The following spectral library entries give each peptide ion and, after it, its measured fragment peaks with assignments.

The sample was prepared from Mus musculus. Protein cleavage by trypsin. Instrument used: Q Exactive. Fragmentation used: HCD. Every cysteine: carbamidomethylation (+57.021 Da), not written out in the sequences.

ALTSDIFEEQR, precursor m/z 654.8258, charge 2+
91.782 : 578
101.071 : 432 = immonium Q
102.055 : 251 = immonium E
110.071 : 679
120.081 : 436 = immonium F
129.102 : 400
130.086 : 255
136.075 : 777
143.117 : 211
147.112 : 509
157.133 : 999 = a2
169.133 : 437
171.076 : 206
173.128 : 357
175.119 : 392 = y1
185.128 : 755 = b2
187.144 : 478
193.097 : 226
201.122 : 477
215.139 : 252
231.097 : 453
233.131 : 679
244.166 : 329
261.127 : 199
286.175 : 193 = b3
303.177 : 270 = y2
325.187 : 367
440.736 : 212
561.265 : 425 = y4
581.304 : 262
708.327 : 675 = y5
815.393 : 243
821.414 : 512 = y6
886.438 : 469
936.438 : 288 = y7
985.509 : 238
986.500 : 199
1023.468 : 384 = y8
1048.555 : 312
1124.517 : 438 = y9
Estimated probability: 99%

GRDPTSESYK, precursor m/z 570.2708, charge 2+
84.045 : 15 = immonium E-18
84.081 : 104 = immonium K-17
86.097 : 46
91.784 : 16
102.055 : 37 = immonium E
129.102 : 144 = y1-18
130.086 : 113 = y1-17
136.076 : 173 = immonium Y
147.113 : 187 = y1
175.118 : 57
197.104 : 16 = b2-17
204.134 : 15
214.130 : 17 = b2
215.138 : 28
223.107 : 21
232.140 : 18
243.134 : 22
255.146 : 26
258.145 : 22
272.171 : 999
310.177 : 51 = y2
329.156 : 86 = b3
333.143 : 15
377.203 : 21
397.210 : 41 = y3
527.257 : 20 = b5
552.753 : 16
561.265 : 45 = parent-18^2
614.290 : 16 = b6
715.335 : 18 = a7
743.335 : 54 = b7
764.352 : 23
811.378 : 39 = y7
812.361 : 32 = b8-18
813.353 : 21
830.361 : 80 = b8
865.401 : 16
895.414 : 18
965.428 : 39 = a9
993.436 : 45 = b9
Estimated probability: 99%

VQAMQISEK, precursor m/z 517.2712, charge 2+
72.081 : 999 = immonium V
84.045 : 173 = immonium E-18
84.081 : 235 = immonium K-17
86.097 : 861 = immonium L/I
88.040 : 119
91.783 : 116
101.071 : 329 = immonium Q
102.055 : 194 = immonium E
110.072 : 154
117.103 : 412
120.081 : 132
127.087 : 98
129.066 : 129
129.102 : 253 = y1-18
130.086 : 108 = y1-17
136.076 : 195
145.097 : 98
147.113 : 167 = y1
173.093 : 155
175.119 : 341
183.112 : 102 = int IS-18
187.071 : 106
201.123 : 169 = int IS
211.107 : 252 = b2-17
226.119 : 426
228.134 : 455 = b2
303.145 : 221
320.171 : 121
331.145 : 149 = int QAM
339.199 : 126
363.187 : 237 = y3
425.728 : 309
458.733 : 187 = y8-18^2
461.244 : 120
476.270 : 172 = y4
696.365 : 203
713.426 : 135
806.407 : 471 = y7
807.400 : 138
809.442 : 100
Estimated probability: 99%

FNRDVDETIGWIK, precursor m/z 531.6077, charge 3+
120.081 : 434 = immonium F
129.102 : 115 = y1-18
136.076 : 62
147.113 : 189 = y1
159.092 : 121 = immonium W
187.107 : 75
187.143 : 86
216.097 : 65
244.108 : 105 = b2-18
260.196 : 209 = y2
289.165 : 121
302.663 : 134
304.176 : 67
317.144 : 78
339.690 : 67
357.194 : 69 = int IGW
374.173 : 67 = b6^2
374.240 : 85
402.193 : 66
411.202 : 108
446.736 : 64
460.736 : 76
475.287 : 213
503.298 : 388 = y4
533.249 : 112 = b4
576.335 : 667
600.272 : 77
605.320 : 146
616.381 : 193 = y5
617.392 : 63
675.404 : 533
706.369 : 86
717.425 : 141 = y6
747.344 : 229 = b6
774.471 : 117
821.394 : 999
876.386 : 126 = b7
920.466 : 173
959.428 : 95 = b8-18
977.433 : 102 = b8
Estimated probability: 99%